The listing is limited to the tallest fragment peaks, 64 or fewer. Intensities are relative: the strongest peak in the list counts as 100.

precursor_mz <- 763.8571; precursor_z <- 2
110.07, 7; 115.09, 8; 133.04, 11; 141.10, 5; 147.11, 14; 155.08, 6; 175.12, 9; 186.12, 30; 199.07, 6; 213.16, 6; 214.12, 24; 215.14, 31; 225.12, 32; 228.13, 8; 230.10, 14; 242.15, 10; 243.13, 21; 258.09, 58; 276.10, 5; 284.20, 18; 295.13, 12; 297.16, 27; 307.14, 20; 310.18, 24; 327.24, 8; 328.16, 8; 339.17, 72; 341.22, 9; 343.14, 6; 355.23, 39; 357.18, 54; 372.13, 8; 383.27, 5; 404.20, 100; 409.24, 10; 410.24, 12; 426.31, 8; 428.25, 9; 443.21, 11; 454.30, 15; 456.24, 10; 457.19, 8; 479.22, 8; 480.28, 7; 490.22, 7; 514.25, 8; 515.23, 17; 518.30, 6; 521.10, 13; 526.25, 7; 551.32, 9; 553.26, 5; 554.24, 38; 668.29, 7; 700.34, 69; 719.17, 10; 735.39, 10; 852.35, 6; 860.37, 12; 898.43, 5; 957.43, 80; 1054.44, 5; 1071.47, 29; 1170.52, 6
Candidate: ELNVNPC(cam)PAQPC(cam)K
Posterior probability: 0.99
Could also be: none
Mods: carbamidomethylation on C7 and carbamidomethylation on C12 | Calculated mass: 1525.7017 Da | Error: -1.4 ppm | Intensity explained: 71% | Measured neutral mass: 1525.700 Da
Fragment annotation: 147.11: y1, 307.14: y2, 404.20: y3, 700.34: y6, 860.37: y7, 957.43: y8, 479.22: y8++, 1071.47: y9, 243.13: b2, 357.18: b3, 456.24: b4, 514.25: y4-H2O, 515.23: y4-NH3, 1054.44: y9-NH3, 225.12: b2-H2O, 339.17: b3-H2O, 553.26: b5-NH3, 215.14: a2, 428.25: a4, 186.12: int NV-CO, 214.12: int NV, 228.13: int LN, 230.10: int PC(cam)-CO, 258.09: int PC(cam), 297.16: int PAQ, 328.16: int NVN, 372.13: int NPC(cam), 457.19: int C(cam)PAQ, 554.24: int PC(cam)PAQ, 133.04: C(cam) immonium

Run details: The sample under study is from Canis lupus familiaris. The study asks how in vitro aging (serial passaging) of canine adipose-derived mesenchymal stem cells changes their gene expression and secretome. Conditioned serum-free medium was collected from cells of six donors at passages 3 and 6 and analysed by LC-MS/MS proteomics. The protease used was trypsin. The spectra were recorded on Q Exactive Plus.